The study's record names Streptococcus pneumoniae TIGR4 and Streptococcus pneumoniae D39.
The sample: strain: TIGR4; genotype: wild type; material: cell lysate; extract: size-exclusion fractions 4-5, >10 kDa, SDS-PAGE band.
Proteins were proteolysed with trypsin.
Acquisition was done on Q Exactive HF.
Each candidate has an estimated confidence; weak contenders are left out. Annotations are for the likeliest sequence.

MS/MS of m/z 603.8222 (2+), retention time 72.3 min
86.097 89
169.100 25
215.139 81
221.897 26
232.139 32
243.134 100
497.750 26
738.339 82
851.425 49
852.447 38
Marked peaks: 232.139: y2 | 738.339: y6 | 851.425: y7 | 243.134: b2 | 215.139: a2 | 86.097: L/I immonium
Ranking:
#1 ELILTEFEGR [0.90]
Modified residues: none | Formula: C54H87N13O18 | Calculated mass: 1205.6292 Da | Precursor mass error: +0.5 ppm | Matched intensity: 79% | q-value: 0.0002 | Source protein: Phosphotransferase LicD2 (licD2, A0A0H2ZMN9) | Residues the ladder does not order: E1-L2, T5-E8, G9-R10